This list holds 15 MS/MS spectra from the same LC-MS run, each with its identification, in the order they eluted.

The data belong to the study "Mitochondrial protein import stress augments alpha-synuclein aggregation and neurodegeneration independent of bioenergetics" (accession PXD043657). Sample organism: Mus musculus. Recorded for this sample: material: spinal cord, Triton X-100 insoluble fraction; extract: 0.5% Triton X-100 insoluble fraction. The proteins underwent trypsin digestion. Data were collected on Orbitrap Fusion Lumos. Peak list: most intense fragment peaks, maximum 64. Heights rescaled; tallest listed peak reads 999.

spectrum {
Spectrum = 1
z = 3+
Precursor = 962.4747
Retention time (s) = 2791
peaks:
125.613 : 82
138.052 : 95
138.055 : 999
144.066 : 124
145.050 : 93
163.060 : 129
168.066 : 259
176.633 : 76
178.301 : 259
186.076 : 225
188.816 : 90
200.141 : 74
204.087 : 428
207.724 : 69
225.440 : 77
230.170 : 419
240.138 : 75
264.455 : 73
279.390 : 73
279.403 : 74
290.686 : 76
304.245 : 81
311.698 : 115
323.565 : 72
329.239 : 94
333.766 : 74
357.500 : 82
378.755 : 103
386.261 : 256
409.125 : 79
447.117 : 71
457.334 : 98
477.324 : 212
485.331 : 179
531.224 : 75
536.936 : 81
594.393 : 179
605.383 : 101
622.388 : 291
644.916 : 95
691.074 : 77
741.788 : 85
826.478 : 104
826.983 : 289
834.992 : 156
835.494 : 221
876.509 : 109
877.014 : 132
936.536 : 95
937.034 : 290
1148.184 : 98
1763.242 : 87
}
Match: [TMT6plex]-VGVHIN[Glycan:HexNAc2Hex5]NTQTK[TMT6plex]
ID confidence: probable, 90%
Formula: C113[13C]8H203N21[15N]2O56
Protein's organism: Mus musculus
Measured neutral mass: 2884.402 Da
Assigned peaks: 138.055 (ox HexNAc fragment), 144.066 (ox HexNAc fragment), 168.066 (ox HexNAc-2H2O), 186.076 (ox HexNAc-H2O), 204.087 (ox HexNAc), 230.170 (tag ion), 311.698 (b4++), 329.239 (b1), 386.261 (b2), 457.334 (a3), 477.324 (y2), 485.331 (b3), 594.393 (a4), 605.383 (y3), 622.388 (b4), 834.992 (Y0++), 835.494 (Y0++ isotope), 936.536 (Y1++)

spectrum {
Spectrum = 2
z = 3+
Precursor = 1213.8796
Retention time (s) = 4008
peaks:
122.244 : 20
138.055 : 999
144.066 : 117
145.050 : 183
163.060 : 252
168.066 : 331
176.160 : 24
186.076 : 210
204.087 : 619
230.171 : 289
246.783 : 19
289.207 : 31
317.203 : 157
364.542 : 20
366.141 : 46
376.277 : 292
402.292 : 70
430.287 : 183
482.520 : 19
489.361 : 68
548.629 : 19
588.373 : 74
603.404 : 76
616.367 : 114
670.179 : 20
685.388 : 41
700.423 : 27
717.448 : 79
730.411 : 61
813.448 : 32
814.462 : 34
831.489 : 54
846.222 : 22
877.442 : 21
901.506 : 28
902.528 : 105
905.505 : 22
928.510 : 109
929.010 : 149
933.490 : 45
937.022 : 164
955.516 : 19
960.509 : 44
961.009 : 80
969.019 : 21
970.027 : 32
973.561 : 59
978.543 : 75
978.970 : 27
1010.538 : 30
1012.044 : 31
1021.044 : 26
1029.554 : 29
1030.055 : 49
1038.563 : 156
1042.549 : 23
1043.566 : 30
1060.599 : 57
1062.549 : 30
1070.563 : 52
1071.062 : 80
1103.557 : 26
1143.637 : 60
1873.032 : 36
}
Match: [TMT6plex]-SLWN[Glycan:HexNAc2Hex8]M[Oxidation]SAANNNIK[TMT6plex]
ID confidence: probable, 90%
Formula: C142[13C]8H245N23[15N]2O75S
Protein's organism: Mus musculus
Measured neutral mass: 3638.617 Da
Assigned peaks: 138.055 (ox HexNAc fragment), 144.066 (ox HexNAc fragment), 168.066 (ox HexNAc-2H2O), 186.076 (ox HexNAc-H2O), 204.087 (ox HexNAc), 230.171 (tag ion), 289.207 (a1), 317.203 (b1), 366.141 (ox HexHexNAc), 376.277 (y1), 402.292 (a2), 430.287 (b2), 489.361 (y2), 588.373 (a3), 603.404 (y3), 616.367 (b3), 700.423 (y4-NH3), 717.448 (y4), 730.411 (b4), 813.448 (b5-CH4SO), 814.462 (y5-NH3), 831.489 (y5), 877.442 (b5), 902.528 (y6), 969.019 (Y0++), 973.561 (y7), 1042.549 (b8-CH4SO), 1043.566 (y8-NH3), 1060.599 (y8), 1070.563 (Y1++), 1071.062 (Y1++ isotope), 1143.637 (y9-CH4SO)

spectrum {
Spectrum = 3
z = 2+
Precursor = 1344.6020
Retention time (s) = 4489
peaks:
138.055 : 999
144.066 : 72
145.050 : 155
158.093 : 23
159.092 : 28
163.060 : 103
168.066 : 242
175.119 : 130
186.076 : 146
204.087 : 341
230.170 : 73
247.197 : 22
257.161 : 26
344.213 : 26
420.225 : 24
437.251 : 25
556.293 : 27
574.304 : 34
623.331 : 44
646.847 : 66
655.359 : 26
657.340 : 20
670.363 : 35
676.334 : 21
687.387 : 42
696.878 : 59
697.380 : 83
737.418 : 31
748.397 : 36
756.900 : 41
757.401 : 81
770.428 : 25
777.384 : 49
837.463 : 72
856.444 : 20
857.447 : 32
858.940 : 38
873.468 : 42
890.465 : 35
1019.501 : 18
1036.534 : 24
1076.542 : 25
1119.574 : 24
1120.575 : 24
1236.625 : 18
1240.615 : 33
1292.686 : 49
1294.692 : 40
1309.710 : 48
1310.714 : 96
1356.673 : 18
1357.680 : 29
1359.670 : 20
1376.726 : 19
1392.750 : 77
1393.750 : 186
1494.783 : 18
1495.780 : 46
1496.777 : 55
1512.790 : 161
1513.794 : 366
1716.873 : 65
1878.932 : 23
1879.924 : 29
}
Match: [TMT6plex]-N[Glycan:HexNAc2Hex6]ETIWYVR
ID confidence: probable, 90%
Formula: C110[13C]4H179N16[15N]O56
Protein's organism: Mus musculus
Measured neutral mass: 2687.189 Da
Assigned peaks: 138.055 (ox HexNAc fragment), 144.066 (ox HexNAc fragment), 158.093 (y1-NH3), 159.092 (immonium W), 168.066 (ox HexNAc-2H2O), 175.119 (y1), 186.076 (ox HexNAc-H2O), 204.087 (ox HexNAc), 230.170 (tag ion), 257.161 (y2-NH3), 344.213 (b1), 420.225 (y3-NH3), 437.251 (y3), 556.293 (b3-H2O), 574.304 (b3), 623.331 (y4), 655.359 (Y0++), 670.363 (b4-NH3), 687.387 (b4), 756.900 (Y1++), 837.463 (y6), 856.444 (b5-NH3), 873.468 (b5), 1019.501 (b6-NH3), 1036.534 (b6), 1309.710 (Y0), 1512.790 (Y1)

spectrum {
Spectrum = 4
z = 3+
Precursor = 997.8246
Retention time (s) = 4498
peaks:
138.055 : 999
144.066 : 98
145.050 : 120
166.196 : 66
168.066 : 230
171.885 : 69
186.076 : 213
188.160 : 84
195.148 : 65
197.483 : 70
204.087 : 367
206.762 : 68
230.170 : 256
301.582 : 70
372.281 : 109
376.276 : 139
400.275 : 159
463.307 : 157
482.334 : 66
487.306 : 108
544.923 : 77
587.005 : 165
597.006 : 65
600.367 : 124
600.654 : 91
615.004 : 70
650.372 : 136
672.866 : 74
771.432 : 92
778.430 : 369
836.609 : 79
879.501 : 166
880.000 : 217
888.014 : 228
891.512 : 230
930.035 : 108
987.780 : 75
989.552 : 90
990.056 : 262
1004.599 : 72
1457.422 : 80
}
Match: [TMT6plex]-GISYQLIGN[Glycan:HexNAc2Hex5]HSK[TMT6plex]
ID confidence: probable, 90%
Formula: C120[13C]8H209N21[15N]2O57
Protein's organism: Mus musculus
Measured neutral mass: 2990.452 Da
Assigned peaks: 138.055 (ox HexNAc fragment), 144.066 (ox HexNAc fragment), 168.066 (ox HexNAc-2H2O), 186.076 (ox HexNAc-H2O), 204.087 (ox HexNAc), 230.170 (tag ion), 372.281 (a2), 376.276 (y1), 400.275 (b2), 463.307 (y2), 487.306 (b3), 600.367 (y3), 650.372 (b4), 771.432 (y5), 778.430 (b5), 888.014 (Y0++), 891.512 (b6), 989.552 (Y1++), 1004.599 (b7)

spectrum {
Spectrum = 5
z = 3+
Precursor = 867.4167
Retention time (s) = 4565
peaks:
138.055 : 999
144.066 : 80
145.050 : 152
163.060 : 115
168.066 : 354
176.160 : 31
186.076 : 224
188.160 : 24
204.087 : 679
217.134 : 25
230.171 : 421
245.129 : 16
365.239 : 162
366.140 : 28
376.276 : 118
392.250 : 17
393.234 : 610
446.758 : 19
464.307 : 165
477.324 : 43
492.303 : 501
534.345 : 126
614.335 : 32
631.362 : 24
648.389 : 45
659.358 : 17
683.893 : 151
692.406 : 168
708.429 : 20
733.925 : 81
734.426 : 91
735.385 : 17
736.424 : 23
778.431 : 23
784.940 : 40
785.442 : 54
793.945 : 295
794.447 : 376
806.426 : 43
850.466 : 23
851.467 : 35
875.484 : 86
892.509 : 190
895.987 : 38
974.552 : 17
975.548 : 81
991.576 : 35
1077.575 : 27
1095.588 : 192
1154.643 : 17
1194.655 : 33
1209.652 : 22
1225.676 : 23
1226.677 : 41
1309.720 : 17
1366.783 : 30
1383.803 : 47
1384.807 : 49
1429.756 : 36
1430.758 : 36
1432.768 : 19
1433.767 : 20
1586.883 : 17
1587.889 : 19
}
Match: [TMT6plex]-YVPFN[Glycan:HexNAc2Hex5]GTK[TMT6plex]
ID confidence: probable, 90%
Formula: C106[13C]8H180N14[15N]2O51
Protein's organism: Mus musculus
Measured neutral mass: 2599.228 Da
Assigned peaks: 138.055 (ox HexNAc fragment), 144.066 (ox HexNAc fragment), 168.066 (ox HexNAc-2H2O), 186.076 (ox HexNAc-H2O), 204.087 (ox HexNAc), 217.134 (internal PF-CO), 230.171 (tag ion), 245.129 (internal PF), 365.239 (a1), 366.140 (ox HexHexNAc), 376.276 (y1), 393.234 (b1), 446.758 (y6++), 464.307 (a2), 477.324 (y2), 492.303 (b2), 534.345 (y3), 631.362 (y4-NH3), 648.389 (y4), 692.406 (Y0++), 708.429 (a4), 736.424 (b4), 778.431 (y5-NH3), 793.945 (Y1++), 794.447 (Y1++ isotope), 850.466 (b5), 875.484 (y6-NH3), 892.509 (y6), 974.552 (y7-NH3), 991.576 (y7), 1383.803 (Y0), 1384.807 (Y0 isotope), 1586.883 (Y1), 1587.889 (Y1 isotope)

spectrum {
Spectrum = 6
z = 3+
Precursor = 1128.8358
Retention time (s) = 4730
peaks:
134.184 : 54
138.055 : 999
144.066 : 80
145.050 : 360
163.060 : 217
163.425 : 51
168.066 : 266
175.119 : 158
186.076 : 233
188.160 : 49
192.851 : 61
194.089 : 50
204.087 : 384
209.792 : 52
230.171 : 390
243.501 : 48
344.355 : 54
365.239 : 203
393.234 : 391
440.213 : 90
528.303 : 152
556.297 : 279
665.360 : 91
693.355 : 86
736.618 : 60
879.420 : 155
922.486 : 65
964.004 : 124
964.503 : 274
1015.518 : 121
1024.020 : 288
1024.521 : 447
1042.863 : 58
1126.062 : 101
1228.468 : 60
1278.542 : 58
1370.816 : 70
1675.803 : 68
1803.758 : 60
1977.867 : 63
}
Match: [TMT6plex]-YYHGELSYLN[Glycan:HexNAc2Hex7]VTR
ID confidence: probable, 90%
Formula: C140[13C]4H223N22[15N]O69
Measured neutral mass: 3383.486 Da
Assigned peaks: 138.055 (ox HexNAc fragment), 144.066 (ox HexNAc fragment), 168.066 (ox HexNAc-2H2O), 175.119 (y1), 186.076 (ox HexNAc-H2O), 204.087 (ox HexNAc), 230.171 (tag ion), 365.239 (a1), 393.234 (b1), 440.213 (b5++), 528.303 (a2), 556.297 (b2), 665.360 (a3), 693.355 (b3), 879.420 (b5), 922.486 (Y0++), 1024.020 (Y1++), 1024.521 (Y1++ isotope)

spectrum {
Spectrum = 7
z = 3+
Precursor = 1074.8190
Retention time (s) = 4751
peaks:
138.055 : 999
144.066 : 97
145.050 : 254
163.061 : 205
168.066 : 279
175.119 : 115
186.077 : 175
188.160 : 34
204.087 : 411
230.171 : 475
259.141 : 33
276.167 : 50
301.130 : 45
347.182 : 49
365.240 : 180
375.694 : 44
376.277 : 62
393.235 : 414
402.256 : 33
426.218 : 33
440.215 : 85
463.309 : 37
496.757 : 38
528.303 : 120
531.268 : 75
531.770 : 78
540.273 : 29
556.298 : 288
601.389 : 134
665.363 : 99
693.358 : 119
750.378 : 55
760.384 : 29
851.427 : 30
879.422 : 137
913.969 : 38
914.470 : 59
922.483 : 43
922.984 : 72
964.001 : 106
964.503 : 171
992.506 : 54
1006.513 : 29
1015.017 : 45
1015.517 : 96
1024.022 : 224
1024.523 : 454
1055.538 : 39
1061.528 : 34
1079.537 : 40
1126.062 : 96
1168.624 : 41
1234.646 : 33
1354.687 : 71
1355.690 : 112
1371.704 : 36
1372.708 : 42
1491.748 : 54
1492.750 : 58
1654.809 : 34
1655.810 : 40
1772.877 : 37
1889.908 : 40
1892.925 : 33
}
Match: [TMT6plex]-YYHGELSYLN[Glycan:HexNAc2Hex6]VTR
ID confidence: probable, 90%
Formula: C134[13C]4H213N22[15N]O64
Measured neutral mass: 3221.435 Da
Assigned peaks: 138.055 (ox HexNAc fragment), 144.066 (ox HexNAc fragment), 168.066 (ox HexNAc-2H2O), 175.119 (y1), 186.077 (ox HexNAc-H2O), 204.087 (ox HexNAc), 230.171 (tag ion), 259.141 (y2-NH3), 276.167 (y2), 301.130 (internal YH), 347.182 (b3++), 365.240 (a1), 375.694 (b4++), 393.235 (b1), 440.215 (b5++), 496.757 (b6++), 528.303 (a2), 531.268 (b7-H2O++), 531.770 (b7-H2O++ isotope), 540.273 (b7++), 556.298 (b2), 665.363 (a3), 693.358 (b3), 750.378 (b4), 851.427 (a5), 879.422 (b5), 922.483 (Y0++), 922.984 (Y0++ isotope), 992.506 (b6), 1024.022 (Y1++), 1024.523 (Y1++ isotope), 1061.528 (b7-H2O), 1079.537 (b7), 1355.690 (b9)

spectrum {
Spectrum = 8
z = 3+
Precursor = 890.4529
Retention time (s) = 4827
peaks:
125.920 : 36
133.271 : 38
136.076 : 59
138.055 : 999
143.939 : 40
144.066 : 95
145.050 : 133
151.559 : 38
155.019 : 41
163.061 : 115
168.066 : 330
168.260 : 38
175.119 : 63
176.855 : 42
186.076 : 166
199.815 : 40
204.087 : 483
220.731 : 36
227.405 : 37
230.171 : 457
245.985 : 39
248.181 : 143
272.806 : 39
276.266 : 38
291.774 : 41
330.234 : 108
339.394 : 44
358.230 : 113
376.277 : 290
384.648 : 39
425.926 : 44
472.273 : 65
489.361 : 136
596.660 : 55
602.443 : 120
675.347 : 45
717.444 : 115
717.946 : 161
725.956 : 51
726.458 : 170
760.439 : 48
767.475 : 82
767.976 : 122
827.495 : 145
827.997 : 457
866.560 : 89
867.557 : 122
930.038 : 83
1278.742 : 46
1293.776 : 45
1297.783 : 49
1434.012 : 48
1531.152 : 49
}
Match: [TMT6plex]-QN[Glycan:HexNAc2Hex5]ITYLLK[TMT6plex] isolated at M+2
ID confidence: probable, 90%
Formula: C108[13C]8H193N15[15N]2O52
Protein's organism: Mus musculus
Measured neutral mass: 2668.337 Da (M+2 peak)
Assigned peaks: 136.076 (immonium Y), 138.055 (ox HexNAc fragment), 144.066 (ox HexNAc fragment), 168.066 (ox HexNAc-2H2O), 186.076 (ox HexNAc-H2O), 204.087 (ox HexNAc), 230.171 (tag ion), 330.234 (a1), 358.230 (b1), 376.277 (y1), 472.273 (b2), 489.361 (y2), 602.443 (y3), 725.956 (Y0++), 726.458 (Y0++ isotope), 827.495 (Y1++), 827.997 (Y1++ isotope), 866.560 (y5), 867.557 (y5 isotope)

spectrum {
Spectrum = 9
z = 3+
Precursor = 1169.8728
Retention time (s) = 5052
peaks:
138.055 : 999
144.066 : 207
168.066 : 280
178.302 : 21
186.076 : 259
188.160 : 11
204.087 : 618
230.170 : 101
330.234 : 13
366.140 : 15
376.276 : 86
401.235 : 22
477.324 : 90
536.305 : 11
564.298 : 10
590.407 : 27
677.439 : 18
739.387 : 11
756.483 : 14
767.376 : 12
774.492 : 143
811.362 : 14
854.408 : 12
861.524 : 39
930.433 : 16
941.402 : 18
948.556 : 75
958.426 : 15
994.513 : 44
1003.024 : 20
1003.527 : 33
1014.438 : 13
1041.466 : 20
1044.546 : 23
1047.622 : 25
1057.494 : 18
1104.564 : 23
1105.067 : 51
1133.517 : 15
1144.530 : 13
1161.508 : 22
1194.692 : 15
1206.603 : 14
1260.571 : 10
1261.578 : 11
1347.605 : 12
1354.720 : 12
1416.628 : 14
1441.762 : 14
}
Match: [TMT6plex]-GN[Glycan:HexNAc5Hex3]YSC[Carbamidomethyl]FVSSPSITK[TMT6plex] isolated at M+1
ID confidence: probable, 90%
Formula: C141[13C]8H238N24[15N]2O67S
Protein's organism: Mus musculus
Measured neutral mass: 3506.597 Da (M+1 peak)
Assigned peaks: 138.055 (ox HexNAc fragment), 144.066 (ox HexNAc fragment), 168.066 (ox HexNAc-2H2O), 186.076 (ox HexNAc-H2O), 204.087 (ox HexNAc), 230.170 (tag ion), 366.140 (ox HexHexNAc), 376.276 (y1), 401.235 (b2), 477.324 (y2), 536.305 (a3), 564.298 (b3), 590.407 (y3), 677.439 (y4), 756.483 (y5-H2O), 774.492 (y5), 811.362 (b5), 861.524 (y6), 930.433 (a6), 941.402 (b6-NH3), 948.556 (y7), 958.426 (b6), 1003.024 (Y0++), 1003.527 (Y0++ isotope), 1047.622 (y8), 1057.494 (b7), 1104.564 (Y1++), 1105.067 (Y1++ isotope), 1144.530 (b8), 1194.692 (y9), 1354.720 (y10), 1441.762 (y11)

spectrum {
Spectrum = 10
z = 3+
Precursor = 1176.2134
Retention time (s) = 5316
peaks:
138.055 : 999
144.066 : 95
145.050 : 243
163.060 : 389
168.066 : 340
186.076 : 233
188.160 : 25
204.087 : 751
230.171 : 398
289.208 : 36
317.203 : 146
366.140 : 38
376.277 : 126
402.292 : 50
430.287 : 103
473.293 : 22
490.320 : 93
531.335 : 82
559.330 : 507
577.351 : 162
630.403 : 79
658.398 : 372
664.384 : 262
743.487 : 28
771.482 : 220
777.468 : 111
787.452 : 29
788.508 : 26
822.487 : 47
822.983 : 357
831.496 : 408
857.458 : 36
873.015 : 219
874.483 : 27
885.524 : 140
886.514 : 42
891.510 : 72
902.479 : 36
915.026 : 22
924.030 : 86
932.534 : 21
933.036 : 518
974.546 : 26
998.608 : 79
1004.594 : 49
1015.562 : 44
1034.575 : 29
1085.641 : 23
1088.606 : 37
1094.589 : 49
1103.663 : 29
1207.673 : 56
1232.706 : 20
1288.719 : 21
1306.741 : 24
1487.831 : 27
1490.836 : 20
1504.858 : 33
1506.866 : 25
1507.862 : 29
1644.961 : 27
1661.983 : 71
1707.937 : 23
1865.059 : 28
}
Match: [TMT6plex]-SLEVLN[Glycan:HexNAc2Hex9]LSSNK[TMT6plex]
ID confidence: probable, 90%
Formula: C137[13C]8H246N18[15N]2O78
Protein's organism: Mus musculus
Measured neutral mass: 3525.618 Da
Assigned peaks: 138.055 (ox HexNAc fragment), 144.066 (ox HexNAc fragment), 168.066 (ox HexNAc-2H2O), 186.076 (ox HexNAc-H2O), 204.087 (ox HexNAc), 230.171 (tag ion), 289.208 (a1), 317.203 (b1), 366.140 (ox HexHexNAc), 376.277 (y1), 402.292 (a2), 430.287 (b2), 473.293 (y2-NH3), 490.320 (y2), 531.335 (a3), 559.330 (b3), 577.351 (y3), 630.403 (a4), 658.398 (b4), 664.384 (y4), 743.487 (a5), 771.482 (b5), 777.468 (y5), 831.496 (Y0++), 874.483 (y6-NH3), 885.524 (b6), 891.510 (y6), 933.036 (Y1++), 998.608 (b7), 1004.594 (y7), 1034.575 (Y2++), 1085.641 (b8), 1103.663 (y8), 1232.706 (y9), 1661.983 (Y0), 1865.059 (Y1)

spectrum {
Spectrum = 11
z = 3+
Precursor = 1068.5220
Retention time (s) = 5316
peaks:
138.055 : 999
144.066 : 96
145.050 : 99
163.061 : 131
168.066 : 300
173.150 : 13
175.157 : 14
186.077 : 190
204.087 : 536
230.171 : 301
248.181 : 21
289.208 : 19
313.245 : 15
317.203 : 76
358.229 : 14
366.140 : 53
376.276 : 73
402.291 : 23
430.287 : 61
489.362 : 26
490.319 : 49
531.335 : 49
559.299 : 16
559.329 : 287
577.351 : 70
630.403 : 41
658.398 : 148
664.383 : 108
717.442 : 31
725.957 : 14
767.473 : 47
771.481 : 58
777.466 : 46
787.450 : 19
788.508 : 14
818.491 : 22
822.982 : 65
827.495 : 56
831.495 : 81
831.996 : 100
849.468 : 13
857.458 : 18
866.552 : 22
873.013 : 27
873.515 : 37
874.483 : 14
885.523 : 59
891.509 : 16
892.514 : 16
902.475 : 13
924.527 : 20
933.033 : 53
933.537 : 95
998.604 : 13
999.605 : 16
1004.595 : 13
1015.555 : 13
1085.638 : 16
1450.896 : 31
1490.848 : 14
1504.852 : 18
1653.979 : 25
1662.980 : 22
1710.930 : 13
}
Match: [TMT6plex]-SLEVLNLSSNK[TMT6plex] carrying about 1541 Da of N-glycan of unsettled composition, taking the precursor as the M+1 isotope peak
ID confidence: probable, 90%
Measured neutral mass: 3202.544 Da
Assigned peaks: 138.055 (ox HexNAc fragment), 144.066 (ox HexNAc fragment), 168.066 (ox HexNAc-2H2O), 186.077 (ox HexNAc-H2O), 204.087 (ox HexNAc), 230.171 (tag ion), 289.208 (a1), 317.203 (b1), 366.140 (ox HexHexNAc), 376.276 (y1), 402.291 (a2), 430.287 (b2), 490.319 (y2), 531.335 (a3), 559.329 (b3), 577.351 (y3), 630.403 (a4), 658.398 (b4), 664.383 (y4), 771.481 (b5), 777.466 (y5), 831.495 (Y0++), 831.996 (Y0++ isotope), 874.483 (y6-NH3), 885.523 (b6), 891.509 (y6), 892.514 (y6 isotope), 933.033 (Y1++), 933.537 (Y1++ isotope), 998.604 (b7), 999.605 (b7 isotope), 1004.595 (y7), 1085.638 (b8)

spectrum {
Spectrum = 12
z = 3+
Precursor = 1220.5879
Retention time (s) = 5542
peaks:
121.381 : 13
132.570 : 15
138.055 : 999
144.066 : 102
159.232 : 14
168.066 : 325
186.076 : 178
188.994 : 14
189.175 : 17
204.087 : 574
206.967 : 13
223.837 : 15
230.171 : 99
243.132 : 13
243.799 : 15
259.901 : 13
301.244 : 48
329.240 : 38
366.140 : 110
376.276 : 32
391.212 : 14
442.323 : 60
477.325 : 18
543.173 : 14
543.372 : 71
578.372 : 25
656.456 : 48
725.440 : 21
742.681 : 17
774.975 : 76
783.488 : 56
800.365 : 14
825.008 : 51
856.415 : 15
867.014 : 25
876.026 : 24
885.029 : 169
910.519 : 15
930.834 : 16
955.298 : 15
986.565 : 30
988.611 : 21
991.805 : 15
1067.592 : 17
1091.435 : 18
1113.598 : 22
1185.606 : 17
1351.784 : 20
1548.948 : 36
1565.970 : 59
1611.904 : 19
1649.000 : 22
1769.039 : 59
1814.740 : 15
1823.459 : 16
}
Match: [TMT6plex]-VLTLANFTTK[TMT6plex] carrying about 2093 Da of N-glycan of unsettled composition, taking the precursor as the M+1 isotope peak
ID confidence: probable, 90%
Measured neutral mass: 3658.742 Da
Assigned peaks: 138.055 (ox HexNAc fragment), 144.066 (ox HexNAc fragment), 168.066 (ox HexNAc-2H2O), 186.076 (ox HexNAc-H2O), 204.087 (ox HexNAc), 230.171 (tag ion), 301.244 (a1), 329.240 (b1), 366.140 (ox HexHexNAc), 376.276 (y1), 442.323 (b2), 477.325 (y2), 543.372 (b3), 578.372 (y3), 656.456 (b4), 725.440 (y4), 783.488 (Y0++), 885.029 (Y1++), 910.519 (y6), 986.565 (Y2++), 988.611 (b7), 1067.592 (Y3++), 1565.970 (Y0), 1769.039 (Y1)

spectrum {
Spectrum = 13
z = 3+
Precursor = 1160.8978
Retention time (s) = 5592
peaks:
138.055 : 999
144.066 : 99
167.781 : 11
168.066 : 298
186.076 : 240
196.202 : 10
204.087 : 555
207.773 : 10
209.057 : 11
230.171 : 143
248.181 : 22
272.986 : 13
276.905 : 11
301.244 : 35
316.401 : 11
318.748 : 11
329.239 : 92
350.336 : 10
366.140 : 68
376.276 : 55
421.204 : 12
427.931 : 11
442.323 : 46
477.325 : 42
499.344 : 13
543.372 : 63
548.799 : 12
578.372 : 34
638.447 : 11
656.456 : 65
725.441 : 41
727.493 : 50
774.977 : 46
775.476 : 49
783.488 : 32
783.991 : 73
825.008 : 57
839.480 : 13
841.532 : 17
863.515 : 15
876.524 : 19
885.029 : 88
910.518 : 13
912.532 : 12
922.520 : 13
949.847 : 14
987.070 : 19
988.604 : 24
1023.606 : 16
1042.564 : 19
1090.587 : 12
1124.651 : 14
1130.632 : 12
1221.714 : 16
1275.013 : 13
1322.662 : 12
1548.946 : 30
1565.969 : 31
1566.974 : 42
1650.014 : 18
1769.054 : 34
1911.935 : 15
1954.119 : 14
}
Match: [TMT6plex]-VLTLANFTTK[TMT6plex], glycosylated (about 1915 Da of glycan, composition uncertain)
ID confidence: probable, 90%
Measured neutral mass: 3479.672 Da
Assigned peaks: 138.055 (ox HexNAc fragment), 144.066 (ox HexNAc fragment), 168.066 (ox HexNAc-2H2O), 186.076 (ox HexNAc-H2O), 204.087 (ox HexNAc), 230.171 (tag ion), 301.244 (a1), 329.239 (b1), 366.140 (ox HexHexNAc), 376.276 (y1), 442.323 (b2), 477.325 (y2), 543.372 (b3), 578.372 (y3), 638.447 (b4-H2O), 656.456 (b4), 725.441 (y4), 727.493 (b5), 783.488 (Y0++), 839.480 (y5), 841.532 (b6), 885.029 (Y1++), 910.518 (y6), 988.604 (b7), 1023.606 (y7), 1124.651 (y8), 1565.969 (Y0), 1566.974 (Y0 isotope), 1769.054 (Y1)

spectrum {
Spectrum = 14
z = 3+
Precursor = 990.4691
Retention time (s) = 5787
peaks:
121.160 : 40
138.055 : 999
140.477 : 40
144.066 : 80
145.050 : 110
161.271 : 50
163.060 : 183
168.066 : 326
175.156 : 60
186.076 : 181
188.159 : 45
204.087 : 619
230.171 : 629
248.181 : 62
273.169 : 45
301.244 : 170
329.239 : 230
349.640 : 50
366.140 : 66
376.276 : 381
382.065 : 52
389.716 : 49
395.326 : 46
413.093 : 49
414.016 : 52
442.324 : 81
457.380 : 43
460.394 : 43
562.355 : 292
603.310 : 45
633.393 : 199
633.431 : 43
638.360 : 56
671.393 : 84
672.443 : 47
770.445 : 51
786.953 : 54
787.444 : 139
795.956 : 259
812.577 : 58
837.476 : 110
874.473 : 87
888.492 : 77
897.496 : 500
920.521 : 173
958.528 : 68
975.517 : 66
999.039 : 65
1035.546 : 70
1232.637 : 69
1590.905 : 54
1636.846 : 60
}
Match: [TMT6plex]-VIN[Glycan:HexNAc2Hex6]DTWAWK[TMT6plex]
ID confidence: probable, 90%
Formula: C122[13C]8H203N17[15N]2O58
Protein's organism: Mus musculus
Measured neutral mass: 2968.385 Da
Assigned peaks: 138.055 (ox HexNAc fragment), 144.066 (ox HexNAc fragment), 168.066 (ox HexNAc-2H2O), 186.076 (ox HexNAc-H2O), 204.087 (ox HexNAc), 230.171 (tag ion), 273.169 (y2-NH3++), 301.244 (a1), 329.239 (b1), 366.140 (ox HexHexNAc), 376.276 (y1), 442.324 (b2), 562.355 (y2), 633.393 (y3), 671.393 (b4), 795.956 (Y0++), 897.496 (Y1++), 920.521 (y5), 958.528 (b6), 999.039 (Y2++), 1035.546 (y6), 1590.905 (Y0)

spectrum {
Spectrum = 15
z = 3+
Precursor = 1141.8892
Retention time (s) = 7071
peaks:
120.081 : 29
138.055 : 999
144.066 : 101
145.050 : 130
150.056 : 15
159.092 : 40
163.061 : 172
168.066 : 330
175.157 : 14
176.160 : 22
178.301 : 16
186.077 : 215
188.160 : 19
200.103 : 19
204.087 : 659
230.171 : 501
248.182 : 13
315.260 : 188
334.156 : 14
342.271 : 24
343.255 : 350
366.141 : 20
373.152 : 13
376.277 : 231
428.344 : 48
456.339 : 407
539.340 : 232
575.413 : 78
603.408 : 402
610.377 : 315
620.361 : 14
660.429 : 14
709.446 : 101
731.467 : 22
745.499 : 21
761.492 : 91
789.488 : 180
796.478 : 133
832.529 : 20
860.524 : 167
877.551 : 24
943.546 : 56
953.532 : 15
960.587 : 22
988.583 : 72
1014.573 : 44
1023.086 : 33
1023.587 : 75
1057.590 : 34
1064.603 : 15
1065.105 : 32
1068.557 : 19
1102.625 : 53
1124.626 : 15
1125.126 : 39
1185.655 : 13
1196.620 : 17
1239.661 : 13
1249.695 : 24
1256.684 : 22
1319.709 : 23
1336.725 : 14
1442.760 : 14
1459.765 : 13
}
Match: [TMT6plex]-ILFWAQN[Glycan:HexNAc2Hex6]FSVAYK[TMT6plex]
ID confidence: probable, 90%
Formula: C147[13C]8H237N21[15N]2O62
Protein's organism: Mus musculus
Measured neutral mass: 3422.646 Da
Assigned peaks: 120.081 (immonium F), 138.055 (ox HexNAc fragment), 144.066 (ox HexNAc fragment), 159.092 (immonium W), 168.066 (ox HexNAc-2H2O), 186.077 (ox HexNAc-H2O), 200.103 (internal AQ), 204.087 (ox HexNAc), 230.171 (tag ion), 315.260 (a1), 334.156 (internal FW), 343.255 (b1), 366.141 (ox HexHexNAc), 376.277 (y1), 428.344 (a2), 456.339 (b2), 539.340 (y2), 575.413 (a3), 603.408 (b3), 610.377 (y3), 709.446 (y4), 761.492 (a4), 789.488 (b4), 796.478 (y5), 832.529 (a5), 860.524 (b5), 943.546 (y6), 960.587 (a6), 988.583 (b6), 1023.086 (Y0++), 1023.587 (Y0++ isotope), 1057.590 (y7), 1102.625 (b7), 1124.626 (Y1++), 1125.126 (Y1++ isotope), 1185.655 (y8), 1239.661 (y9-NH3), 1249.695 (b8), 1256.684 (y9), 1319.709 (b9-NH3), 1336.725 (b9), 1442.760 (y10)